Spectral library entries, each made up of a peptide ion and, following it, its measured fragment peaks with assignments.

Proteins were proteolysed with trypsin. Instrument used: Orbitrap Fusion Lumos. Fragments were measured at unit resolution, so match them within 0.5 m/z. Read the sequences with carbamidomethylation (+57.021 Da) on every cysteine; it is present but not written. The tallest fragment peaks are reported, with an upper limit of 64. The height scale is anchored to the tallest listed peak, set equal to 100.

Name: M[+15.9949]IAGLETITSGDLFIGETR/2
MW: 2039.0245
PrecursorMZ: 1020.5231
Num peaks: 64
110.1 90
120.1 62
129.1 41
130.2 39
136.1 81
147.2 31
157.1 32 y1-H2O
169.1 63
175.1 78 y1
183.3 59
185.1 50
187.1 31
199.3 49
211.3 51
212.1 43
215.2 32
229.2 32
233.1 100 a2
239.1 53
242.2 39
243.2 32
244.2 41
245.2 40
260.2 34
261.2 55 b2
265.2 49
270.1 31
276.2 54 y2
286.2 36
288.2 41
296.2 33
298.2 31
308.2 37
313.2 34
314.2 36 b3-H2O
325.2 36
327.2 32
332.3 54 b3
341.3 40
344.3 34
357.2 38
383.3 33
389.4 54
401.2 33
421.2 31
427.2 33
429.3 32
454.2 33
462.2 45 y4
474.3 37
485.2 31
487.2 85
488.3 32
537.3 87
538.3 37
567.4 31
575.3 39 y5
641.3 34
835.5 48 y7
844.5 64
932.7 54
956.5 49
1010.5 36
1195.6 63 y11
Posterior probability: 99%

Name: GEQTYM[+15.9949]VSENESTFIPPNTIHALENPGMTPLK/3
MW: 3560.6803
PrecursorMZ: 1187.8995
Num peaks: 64
101.2 7
120.1 7 imm F
147.0 7 y1
175.1 9
183.1 7
213.1 10
217.2 7
246.9 6
315.2 7 b3
316.2 6
357.2 31 y3
371.2 8
376.3 7
396.3 6
412.3 6
413.5 7
416.2 9 b4
431.2 8
458.4 8 y4
488.3 8
511.2 7
516.0 10
518.2 9
523.2 8
542.4 9
561.2 6 b5-H2O
579.2 7 b5
599.2 8
616.2 7
629.4 7 y6-NH3
645.2 7
660.5 10
708.2 7 b6-H2O
718.4 8
726.3 9 b6
728.4 8
731.4 12 y20^3
742.2 9
743.3 16 y7
746.2 11
758.5 58
759.5 9
761.1 10
777.0 11
825.5 10 b7
857.5 11 y8
871.4 10
872.3 6
893.1 9
894.1 7
905.4 6
906.6 10 b16-H2O^2 or y17-H2O^2
915.5 100 y17^2 or b16^2
916.2 10
923.5 7
942.5 9
958.3 10
972.4 8 y18^2
1041.5 12 b9
1056.8 6
1087.6 9
1170.6 8 y11
1178.9 8
1307.7 8 y12
Posterior probability: 99%

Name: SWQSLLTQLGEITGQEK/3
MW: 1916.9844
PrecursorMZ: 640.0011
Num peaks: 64
120.1 35
129.2 17
136.1 29
175.2 24
183.2 17
185.2 18
187.2 50
199.2 19
201.2 27
215.2 26
226.2 21
230.2 24
240.2 18
244.2 27
246.2 29 a2
262.2 21
274.2 37 b2
288.3 45
311.3 20
314.2 17
329.3 21
349.4 17
399.5 29
400.3 18
413.4 17
414.3 18
439.3 19
456.3 17
461.2 33 y4
502.2 19
513.4 28
514.4 20
525.4 17
526.4 17
527.3 28
562.3 64 y5
584.3 20 b5-H2O
602.4 18 b5 or y11^2
622.3 24 b11^2
626.4 35
627.5 19
649.4 20
650.4 20
675.4 35 y6
688.7 24
697.5 38
698.5 20
715.5 20 y13^2 or b6
720.4 22 b13-H2O^2
721.4 20
724.2 65
725.0 39
780.9 88
781.5 56
804.5 27 y7
826.5 17
837.7 28
849.5 26
850.5 28
861.4 100 y8
888.3 27
954.6 17
955.6 20
974.5 34 y9
Posterior probability: 99%

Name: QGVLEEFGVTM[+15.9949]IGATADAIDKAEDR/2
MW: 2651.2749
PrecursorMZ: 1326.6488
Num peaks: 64
120.1 12 imm F
175.2 49 y1
185.2 12
186.1 13 b2
243.2 13
259.2 10
268.2 9 b3-NH3
270.2 12
285.1 54 b3
290.2 26 y2
300.1 25
333.9 13
353.2 15
371.4 9
372.2 15
381.3 21 b4-NH3
387.3 14
398.3 18 b4
399.3 19
405.3 11
414.3 9
419.3 22 y3
482.3 16
483.2 11
488.3 9
490.3 45 y4
498.4 15
509.3 17 b5-H2O
510.3 32 b5-NH3
525.4 16
527.4 14 b5
556.3 100
557.4 45
558.1 10
576.2 9
585.4 9
618.4 71 y5
619.3 10 y5 isotope
638.3 12 b6-H2O or y12^2
639.4 44 b6-NH3
645.2 12
656.2 14 b6
675.3 15
733.4 37 y6
758.5 10
767.8 10
786.3 18 b7-NH3
803.4 13 b7
843.4 10 b8-NH3
844.3 15
860.4 17 b8
913.5 10
917.4 54 y8
922.6 11
959.5 11 b9
965.6 13
1032.3 17
1103.4 10 y10
1133.4 25
1134.4 20
1135.4 11
1204.6 14 y11
1317.9 9 precursor-H2O^2
1332.6 19 y13
Posterior probability: 99%